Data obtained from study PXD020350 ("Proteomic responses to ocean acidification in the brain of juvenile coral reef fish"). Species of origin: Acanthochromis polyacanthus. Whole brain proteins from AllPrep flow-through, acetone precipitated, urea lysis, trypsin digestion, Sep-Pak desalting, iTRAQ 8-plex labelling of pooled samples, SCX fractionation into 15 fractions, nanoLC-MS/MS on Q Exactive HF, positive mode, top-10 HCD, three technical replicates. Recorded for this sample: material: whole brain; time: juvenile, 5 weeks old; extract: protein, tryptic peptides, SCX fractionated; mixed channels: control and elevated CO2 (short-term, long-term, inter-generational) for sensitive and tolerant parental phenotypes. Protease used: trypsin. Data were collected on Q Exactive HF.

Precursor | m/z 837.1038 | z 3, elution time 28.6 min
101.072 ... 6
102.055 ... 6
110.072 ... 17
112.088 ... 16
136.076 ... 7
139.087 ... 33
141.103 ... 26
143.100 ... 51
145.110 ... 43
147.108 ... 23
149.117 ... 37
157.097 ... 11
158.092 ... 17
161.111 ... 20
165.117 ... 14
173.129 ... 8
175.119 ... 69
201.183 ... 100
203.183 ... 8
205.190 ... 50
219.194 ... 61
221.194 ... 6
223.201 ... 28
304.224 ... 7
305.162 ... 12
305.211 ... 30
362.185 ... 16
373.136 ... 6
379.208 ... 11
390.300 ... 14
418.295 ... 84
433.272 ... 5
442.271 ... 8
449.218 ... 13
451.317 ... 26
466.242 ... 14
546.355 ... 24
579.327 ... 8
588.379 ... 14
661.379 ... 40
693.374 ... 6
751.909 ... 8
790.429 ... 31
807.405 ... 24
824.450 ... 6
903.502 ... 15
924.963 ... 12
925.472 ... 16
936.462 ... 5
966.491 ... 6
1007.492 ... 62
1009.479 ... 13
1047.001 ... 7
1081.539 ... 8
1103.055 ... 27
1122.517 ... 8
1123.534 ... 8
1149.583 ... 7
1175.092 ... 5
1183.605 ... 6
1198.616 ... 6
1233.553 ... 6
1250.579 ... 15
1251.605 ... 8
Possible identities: {"[iTRAQ8plex]-LQDEISLRQDAENNLSGFR": 0.99}
Modified residues: an iTRAQ 8-plex tag on the N-terminus | Theoretical neutral mass: 2508.2875 Da | Precursor mass error: +0.8 ppm | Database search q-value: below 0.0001 | Neutral mass: 2508.290 Da | Residues the ladder does not order: S6-R8, G17-F18
Annotation: 418.295 b1, 175.119 y1, 1007.492 y9, 661.379 b3, 790.429 b4, 305.211 whole tag, 546.355 b2, 807.405 y7, 158.092 y1-NH3, 362.185 y3-NH3, 112.088 immonium R-NH3, 925.472 y16++ iso1, 903.502 b5, 1250.579 y11, 466.242 y4, 390.300 a1, 449.218 y4-NH3, 305.162 y2-NH3, 924.963 y16++, 379.208 y3, 751.909 b10++, 579.327 y5, 1122.517 y10, 101.072 immonium Q, 102.055 immonium E, 693.374 y6, 1233.553 y11-NH3, 373.136 QDE internal, 936.462 y8